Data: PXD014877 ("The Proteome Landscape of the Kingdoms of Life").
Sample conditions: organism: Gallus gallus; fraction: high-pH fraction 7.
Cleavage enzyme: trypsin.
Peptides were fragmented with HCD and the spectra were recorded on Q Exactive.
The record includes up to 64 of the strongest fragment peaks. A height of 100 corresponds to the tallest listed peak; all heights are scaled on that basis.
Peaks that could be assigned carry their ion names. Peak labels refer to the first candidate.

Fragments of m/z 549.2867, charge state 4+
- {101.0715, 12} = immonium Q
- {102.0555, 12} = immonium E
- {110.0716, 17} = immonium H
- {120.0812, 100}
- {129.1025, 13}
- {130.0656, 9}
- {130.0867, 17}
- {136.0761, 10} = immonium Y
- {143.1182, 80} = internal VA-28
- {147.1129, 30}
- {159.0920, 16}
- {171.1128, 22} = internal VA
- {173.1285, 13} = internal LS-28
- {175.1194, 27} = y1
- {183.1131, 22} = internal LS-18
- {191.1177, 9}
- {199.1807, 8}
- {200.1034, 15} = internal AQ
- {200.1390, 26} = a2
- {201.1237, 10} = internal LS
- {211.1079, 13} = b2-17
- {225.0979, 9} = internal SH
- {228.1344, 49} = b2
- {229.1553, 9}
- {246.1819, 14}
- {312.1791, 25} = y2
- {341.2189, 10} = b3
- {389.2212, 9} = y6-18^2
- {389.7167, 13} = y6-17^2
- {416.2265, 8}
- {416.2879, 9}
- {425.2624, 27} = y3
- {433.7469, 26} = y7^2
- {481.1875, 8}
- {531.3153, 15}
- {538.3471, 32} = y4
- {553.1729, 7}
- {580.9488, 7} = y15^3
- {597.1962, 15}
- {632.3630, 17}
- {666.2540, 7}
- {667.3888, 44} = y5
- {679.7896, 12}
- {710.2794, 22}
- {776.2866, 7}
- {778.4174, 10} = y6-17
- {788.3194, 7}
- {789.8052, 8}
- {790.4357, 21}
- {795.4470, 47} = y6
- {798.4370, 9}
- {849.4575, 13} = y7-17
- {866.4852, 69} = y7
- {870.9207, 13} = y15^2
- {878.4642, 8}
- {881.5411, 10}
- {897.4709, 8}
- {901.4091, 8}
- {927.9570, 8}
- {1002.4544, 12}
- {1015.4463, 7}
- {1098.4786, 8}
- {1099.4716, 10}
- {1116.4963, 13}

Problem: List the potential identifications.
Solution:
1. INLLSHDYGDTVAQELLHR (99%)

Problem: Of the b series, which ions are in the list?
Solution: b2 and b3.

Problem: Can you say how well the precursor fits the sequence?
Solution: Theoretical m/z 549.2867; mass error -0.1 ppm.

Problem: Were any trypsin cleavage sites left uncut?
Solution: None present.

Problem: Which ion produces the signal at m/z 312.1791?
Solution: m/z 312.1791 is assigned as y2, that is, the last 2 residues (HR), charge 1+.